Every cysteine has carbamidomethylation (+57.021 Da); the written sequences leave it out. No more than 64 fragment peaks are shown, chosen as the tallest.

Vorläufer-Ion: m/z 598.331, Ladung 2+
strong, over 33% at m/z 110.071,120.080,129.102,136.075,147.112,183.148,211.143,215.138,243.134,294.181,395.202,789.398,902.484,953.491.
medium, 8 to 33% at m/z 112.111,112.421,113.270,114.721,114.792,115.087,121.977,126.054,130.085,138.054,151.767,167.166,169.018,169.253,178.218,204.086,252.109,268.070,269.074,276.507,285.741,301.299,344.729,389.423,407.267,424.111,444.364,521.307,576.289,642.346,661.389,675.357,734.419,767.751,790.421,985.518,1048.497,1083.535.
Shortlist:
1) (+26.02)-IANHNVNIFK (confidence 85%)
Calculated mass: 1194.6509 Da
Intensity explained: 48%
Cleavages seen: 7 of 9
Order not shown by the fragments: I1-A2, N3-H4
Fragment matches: 110.071 = imm(H) | 112.111 = a1 | 120.080 = imm(F) | 129.102 = y1-H2O | 130.085 = y1-NH3 | 147.112 = y1 | 183.148 = a2 | 211.143 = b2 | 252.109 = int(NH) | 294.181 = y2 | 395.202 = b7^2 | 407.267 = y3 | 521.307 = y4 | 576.289 = b5 | 675.357 = b6 | 734.419 = y6 | 789.398 = b7 | 902.484 = b8 | 985.518 = y8

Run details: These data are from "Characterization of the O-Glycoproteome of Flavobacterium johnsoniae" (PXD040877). Species of origin: Flavobacterium johnsoniae UW101. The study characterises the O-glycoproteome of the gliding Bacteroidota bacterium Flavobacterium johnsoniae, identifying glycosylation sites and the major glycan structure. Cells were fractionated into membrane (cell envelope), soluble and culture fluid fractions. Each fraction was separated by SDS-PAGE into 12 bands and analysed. Sample conditions: strain: UW101; extract: SDS-PAGE gel bands, trypsin digest. Protease used: trypsin. The measurements were made on Orbitrap Fusion Lumos.